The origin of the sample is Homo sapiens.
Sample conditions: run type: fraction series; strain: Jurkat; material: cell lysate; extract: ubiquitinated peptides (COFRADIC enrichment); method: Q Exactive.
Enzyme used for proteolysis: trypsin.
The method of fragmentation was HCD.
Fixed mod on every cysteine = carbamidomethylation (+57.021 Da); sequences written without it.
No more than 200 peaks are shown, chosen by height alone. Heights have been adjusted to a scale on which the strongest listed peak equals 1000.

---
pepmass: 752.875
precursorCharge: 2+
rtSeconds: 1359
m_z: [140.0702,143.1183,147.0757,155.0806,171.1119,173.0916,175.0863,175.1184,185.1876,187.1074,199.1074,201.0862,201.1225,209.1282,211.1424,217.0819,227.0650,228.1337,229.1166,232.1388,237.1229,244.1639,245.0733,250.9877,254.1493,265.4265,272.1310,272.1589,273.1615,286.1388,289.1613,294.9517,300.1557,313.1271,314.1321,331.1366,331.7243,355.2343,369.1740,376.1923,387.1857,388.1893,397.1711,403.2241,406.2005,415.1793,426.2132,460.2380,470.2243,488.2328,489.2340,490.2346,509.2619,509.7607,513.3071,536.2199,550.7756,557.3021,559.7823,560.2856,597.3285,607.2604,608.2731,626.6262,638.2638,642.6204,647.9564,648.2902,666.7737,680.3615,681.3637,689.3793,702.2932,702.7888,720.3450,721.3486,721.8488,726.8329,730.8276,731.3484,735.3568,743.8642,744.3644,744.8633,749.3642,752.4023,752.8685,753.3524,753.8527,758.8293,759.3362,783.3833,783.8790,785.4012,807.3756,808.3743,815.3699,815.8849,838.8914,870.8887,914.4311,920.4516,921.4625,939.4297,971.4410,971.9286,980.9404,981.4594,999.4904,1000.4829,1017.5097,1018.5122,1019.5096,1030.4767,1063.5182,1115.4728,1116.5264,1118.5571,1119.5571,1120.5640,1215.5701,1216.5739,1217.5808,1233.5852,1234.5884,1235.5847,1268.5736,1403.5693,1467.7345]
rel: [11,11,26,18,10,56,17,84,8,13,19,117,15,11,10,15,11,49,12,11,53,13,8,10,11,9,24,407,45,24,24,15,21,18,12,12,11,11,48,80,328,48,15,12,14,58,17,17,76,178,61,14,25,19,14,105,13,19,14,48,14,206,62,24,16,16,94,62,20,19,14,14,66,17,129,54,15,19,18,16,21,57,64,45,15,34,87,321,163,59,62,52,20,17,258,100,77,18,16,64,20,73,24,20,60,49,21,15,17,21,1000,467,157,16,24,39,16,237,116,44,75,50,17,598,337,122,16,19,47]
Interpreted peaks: 175.1184 is y1, 232.1388 is y2, 289.1613 is y3, 376.1923 is y4, 536.2199 is y5, 607.2604 is y6, 720.3450 is y7, 807.3756 is y8, 920.4516 is y9, 1017.5097 is y10, 509.2619 is y10^2, 1118.5571 is y11, 559.7823 is y11^2, 1233.5852 is y12, 272.1589 is b2, 387.1857 is b3, 488.2328 is b4, 785.4012 is b7, 272.1310 is y3-NH3, 999.4904 is y10-H2O, 1000.4829 is y10-NH3, 550.7756 is y11-H2O^2, 1215.5701 is y12-H2O, 254.1493 is b2-H2O, 369.1740 is b3-H2O, 470.2243 is b4-H2O, 680.3615 is b6-H2O, 244.1639 is a2, 460.2380 is a4, 743.8642 is precursor-H2O^2, 744.3644 is precursor-NH3^2, 752.8685 is precursor^2, 171.1119 is internal-TP-CO, 199.1074 is internal-TP, 201.1225 is internal-LS, 211.1424 is internal-PL, 217.0819 is internal-DT, 314.1321 is internal-DTP, 273.1615 is b2 isotope, 388.1893 is b3 isotope, 489.2340 is b4 isotope, 490.2346 is b4 2nd isotope, 509.7607 is y10^2 isotope, 681.3637 is b6-H2O isotope, 721.3486 is y7 isotope, 744.8633 is precursor-NH3^2 isotope, 808.3743 is y8 isotope, 921.4625 is y9 isotope, 1018.5122 is y10 isotope, 1019.5096 is y10 2nd isotope, 1119.5571 is y11 isotope, 1120.5640 is y11 2nd isotope, 1216.5739 is y12-H2O isotope, 1217.5808 is y12-H2O 2nd isotope, 1234.5884 is y12 isotope, 1235.5847 is y12 2nd isotope
Matches:
1. (+42.01)-TKDTPLSLACSGGR: almost certain, 98%
Modified residues: acetylation on the N-terminus; Theoretical neutral mass: 1503.7351 Da; Measured neutral mass: 1503.735 Da; Residues whose order the peaks leave open: T1-K2